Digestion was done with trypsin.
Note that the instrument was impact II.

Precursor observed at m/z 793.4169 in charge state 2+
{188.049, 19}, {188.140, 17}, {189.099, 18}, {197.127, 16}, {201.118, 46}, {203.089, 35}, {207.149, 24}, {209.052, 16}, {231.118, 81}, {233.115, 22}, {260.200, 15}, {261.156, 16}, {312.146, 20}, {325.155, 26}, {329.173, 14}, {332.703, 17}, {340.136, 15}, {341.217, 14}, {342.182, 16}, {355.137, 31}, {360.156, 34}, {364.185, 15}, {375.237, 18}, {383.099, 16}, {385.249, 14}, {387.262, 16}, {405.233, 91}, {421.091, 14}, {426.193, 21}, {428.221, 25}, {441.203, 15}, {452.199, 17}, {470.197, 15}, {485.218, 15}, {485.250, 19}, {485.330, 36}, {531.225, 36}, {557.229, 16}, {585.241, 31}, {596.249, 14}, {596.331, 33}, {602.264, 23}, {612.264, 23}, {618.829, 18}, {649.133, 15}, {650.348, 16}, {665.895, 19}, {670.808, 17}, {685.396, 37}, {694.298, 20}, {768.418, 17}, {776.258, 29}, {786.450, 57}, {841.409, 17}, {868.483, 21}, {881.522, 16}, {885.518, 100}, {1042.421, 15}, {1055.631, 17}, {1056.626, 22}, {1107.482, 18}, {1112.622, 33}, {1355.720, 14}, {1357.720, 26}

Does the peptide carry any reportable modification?
Modifications to report: none.

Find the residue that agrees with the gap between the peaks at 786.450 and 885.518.
Difference 99.068, in line with valine (V) (residue mass 99.068).

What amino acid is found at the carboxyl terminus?
Valine, V.

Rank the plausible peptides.
MVENGGLVTSNPLRV
Confidence in the match: 99%

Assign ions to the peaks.
b2: 231.118
b3: 360.156
b5: 531.225
y6: 685.396
y7: 786.450
y8-NH3: 868.483
y8: 885.518
y10: 1055.631
y10 13C: 1056.626
y11: 1112.622
y13: 1355.720

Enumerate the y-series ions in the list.
y6, y7, y8, y10, y11 and y13.

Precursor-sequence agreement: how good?
Against the calculated m/z of 793.4220, the error is -6.4 ppm.

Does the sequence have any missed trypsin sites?
The count is 1, after R14.